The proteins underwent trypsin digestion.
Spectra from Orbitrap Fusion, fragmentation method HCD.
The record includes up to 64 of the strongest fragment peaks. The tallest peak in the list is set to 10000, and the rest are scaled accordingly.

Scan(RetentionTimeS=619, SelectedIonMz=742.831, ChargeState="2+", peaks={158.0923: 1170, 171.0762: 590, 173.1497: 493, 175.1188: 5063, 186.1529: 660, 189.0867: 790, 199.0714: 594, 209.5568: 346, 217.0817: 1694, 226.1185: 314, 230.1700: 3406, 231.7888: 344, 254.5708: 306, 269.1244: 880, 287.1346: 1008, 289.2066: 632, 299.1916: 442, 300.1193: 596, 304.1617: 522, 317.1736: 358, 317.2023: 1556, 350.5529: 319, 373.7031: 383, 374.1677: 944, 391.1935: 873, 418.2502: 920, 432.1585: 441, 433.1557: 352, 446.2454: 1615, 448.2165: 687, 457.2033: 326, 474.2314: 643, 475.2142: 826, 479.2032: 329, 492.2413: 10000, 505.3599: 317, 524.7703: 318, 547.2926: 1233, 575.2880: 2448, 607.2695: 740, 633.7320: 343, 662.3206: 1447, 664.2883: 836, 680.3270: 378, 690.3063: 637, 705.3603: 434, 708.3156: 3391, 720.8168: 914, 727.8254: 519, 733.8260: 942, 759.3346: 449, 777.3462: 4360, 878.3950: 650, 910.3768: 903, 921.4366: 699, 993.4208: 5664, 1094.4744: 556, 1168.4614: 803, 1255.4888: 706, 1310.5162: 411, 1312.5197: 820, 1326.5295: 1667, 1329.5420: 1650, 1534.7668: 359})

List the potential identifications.
[+229.1629]-SEESDTDTSER 0.99

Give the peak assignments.
y4+ 492.2413
b7+ 993.4208
y1+ 175.1188
b5+ 777.3462
intact tag 230.1700
y6+ 708.3156
b3+ 575.2880
int. ES 217.0817
b2+ 446.2454
b1+ 317.2023
b4+ 662.3206
a3+ 547.2926
y1-NH3+ 158.0923
y2-NH3+ 287.1346
y3-NH3+ 374.1677
precursor-H2O++ 733.8260
a2+ 418.2502
y8+ 910.3768
y3+ 391.1935
y4-NH3+ 475.2142
y10+ 1168.4614
int. TS 189.0867
y5+ 607.2695
b6+ 878.3950
y4-H2O+ 474.2314
y6-H2O+ 690.3063
a1+ 289.2066
int. ES-H2O 199.0714
int. TS-H2O 171.0762
b8+ 1094.4744
y2+ 304.1617
b5-H2O+ 759.3346
int. ESDT 433.1557

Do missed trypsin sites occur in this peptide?
No missed sites.

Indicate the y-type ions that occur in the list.
y1, y2, y3, y4, y5, y6, y8 and y10.

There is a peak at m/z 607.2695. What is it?
m/z 607.2695 is identified as y5+, representing the last 5 residues (DTSER), charge 1+.